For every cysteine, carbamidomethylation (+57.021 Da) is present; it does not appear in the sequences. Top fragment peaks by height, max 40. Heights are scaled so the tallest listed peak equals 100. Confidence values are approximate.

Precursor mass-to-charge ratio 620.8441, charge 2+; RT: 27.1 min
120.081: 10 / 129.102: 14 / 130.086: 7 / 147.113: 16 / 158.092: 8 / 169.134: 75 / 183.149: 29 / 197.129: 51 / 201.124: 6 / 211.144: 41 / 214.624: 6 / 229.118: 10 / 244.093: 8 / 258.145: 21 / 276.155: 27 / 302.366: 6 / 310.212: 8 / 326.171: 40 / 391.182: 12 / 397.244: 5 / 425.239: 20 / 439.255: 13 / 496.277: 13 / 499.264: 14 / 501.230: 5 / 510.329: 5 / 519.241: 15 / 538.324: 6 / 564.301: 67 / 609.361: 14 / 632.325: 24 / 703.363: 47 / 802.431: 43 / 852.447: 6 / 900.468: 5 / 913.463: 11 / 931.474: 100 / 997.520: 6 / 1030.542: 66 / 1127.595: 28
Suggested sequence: IPVEVALQDEK
Probability correct: 99%
Mass error: +2.1 ppm; Bond coverage: 10 of 10; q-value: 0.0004; Order not shown by the fragments: none
Explained peaks:
mz,ion
129.102,y1-H2O
130.086,y1-NH3
147.113,y1
169.134,int PV-CO
183.149,a2
197.129,int PV
201.124,int VE-CO
211.144,b2
229.118,int VE
244.093,int QD
258.145,y2-H2O
276.155,y2
310.212,b3
326.171,int PVE
391.182,y3
425.239,int PVEV
439.255,b4
496.277,int PVEVA
501.230,y4-H2O
510.329,a5
519.241,y4
538.324,b5
564.301,y10 2+
609.361,b6
632.325,y5
703.363,y6
802.431,y7
913.463,y8-H2O
931.474,y8
1030.542,y9
1127.595,y10

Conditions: Source species: Legionella pneumophila. Enzyme: trypsin. The instrument was Q Exactive, and the fragmentation method was HCD.